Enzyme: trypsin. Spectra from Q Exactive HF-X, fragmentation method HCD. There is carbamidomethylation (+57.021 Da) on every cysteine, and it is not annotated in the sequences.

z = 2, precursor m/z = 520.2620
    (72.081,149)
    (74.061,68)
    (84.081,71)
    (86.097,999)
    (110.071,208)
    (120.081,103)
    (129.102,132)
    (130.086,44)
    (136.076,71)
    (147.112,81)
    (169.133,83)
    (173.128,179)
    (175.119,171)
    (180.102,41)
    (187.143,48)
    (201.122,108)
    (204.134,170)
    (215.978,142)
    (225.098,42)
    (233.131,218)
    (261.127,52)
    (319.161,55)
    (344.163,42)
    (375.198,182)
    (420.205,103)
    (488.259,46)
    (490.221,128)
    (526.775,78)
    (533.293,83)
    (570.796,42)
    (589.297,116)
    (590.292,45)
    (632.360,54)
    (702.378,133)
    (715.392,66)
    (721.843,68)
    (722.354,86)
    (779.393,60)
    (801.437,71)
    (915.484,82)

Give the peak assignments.
72.081 is immonium V | 74.061 is immonium T | 84.081 is immonium K-17 | 86.097 is immonium L/I | 129.102 is y1-18 | 130.086 is y1-17 | 147.112 is y1 | 204.134 is y2 | 233.131 is a2 | 261.127 is b2 | 319.161 is y3 | 344.163 is b3-64 | 420.205 is y4 | 488.259 is precursor-64(2+) | 533.293 is y5 | 632.360 is y6 | 779.393 is y7

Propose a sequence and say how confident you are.
* M[Oxidation]IM[Oxidation]VITDGK [firm, 99%]

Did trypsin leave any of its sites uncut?
No site was missed.